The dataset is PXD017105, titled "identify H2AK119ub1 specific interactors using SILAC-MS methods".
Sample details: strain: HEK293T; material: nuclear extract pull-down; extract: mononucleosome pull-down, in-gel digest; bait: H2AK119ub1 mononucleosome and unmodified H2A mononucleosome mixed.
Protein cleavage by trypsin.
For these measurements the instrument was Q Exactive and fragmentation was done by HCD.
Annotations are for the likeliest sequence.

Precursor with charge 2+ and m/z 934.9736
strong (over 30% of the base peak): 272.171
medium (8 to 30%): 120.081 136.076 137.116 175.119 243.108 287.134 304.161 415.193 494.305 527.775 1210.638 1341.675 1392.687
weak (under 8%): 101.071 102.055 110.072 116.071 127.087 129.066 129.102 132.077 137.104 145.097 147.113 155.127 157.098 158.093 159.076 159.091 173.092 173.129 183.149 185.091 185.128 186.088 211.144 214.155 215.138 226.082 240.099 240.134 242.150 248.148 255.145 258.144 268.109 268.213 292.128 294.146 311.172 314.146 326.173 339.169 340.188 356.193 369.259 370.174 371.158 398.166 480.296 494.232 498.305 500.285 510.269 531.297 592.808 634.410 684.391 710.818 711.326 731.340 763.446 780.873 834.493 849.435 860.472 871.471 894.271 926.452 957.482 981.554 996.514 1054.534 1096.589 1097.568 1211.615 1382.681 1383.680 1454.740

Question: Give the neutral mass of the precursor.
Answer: The calculation (m/z − 1.00728) × 2 returns 1867.933 Da.

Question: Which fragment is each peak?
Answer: 155.127 is y1 +K[+8.0142], 268.213 is y2 +L, 369.259 is y3 +T, 498.305 is y4 +E, 634.410 is y5 +K[+8.0142], 763.446 is y6 +E, 834.493 is y7 +A, 981.554 is y8 +F, 1096.589 is y9 +D, 1210.638 is y10 +N, 1341.675 is y11 +M, 1454.740 is y12 +L, 173.092 is b2 +TA, 287.134 is b3 +N, 415.193 is b4 +Q, 137.116 is y1-H2O, 480.296 is y4-H2O, 398.166 is b4-NH3, 510.269 is b5-H2O, 145.097 is a2, 926.452 is p-NH3++, 314.146 is internal-ANQ, 356.193 is internal-NQL, 101.071 is Q immonium, 102.055 is E immonium, 120.081 is F immonium

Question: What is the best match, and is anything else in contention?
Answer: TANQLMNDFAEK[+8.0142]ETLK[+8.0142] (confidence 0.99)

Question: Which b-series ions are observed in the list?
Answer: b2, b3 and b4.

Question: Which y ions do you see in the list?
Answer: y1, y2, y3, y4, y5, y6, y7, y8, y9, y10, y11 and y12.

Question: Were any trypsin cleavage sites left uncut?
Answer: The peptide contains none.

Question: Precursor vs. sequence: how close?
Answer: The m/z should be 934.9733 in theory, so the error is +0.3 ppm.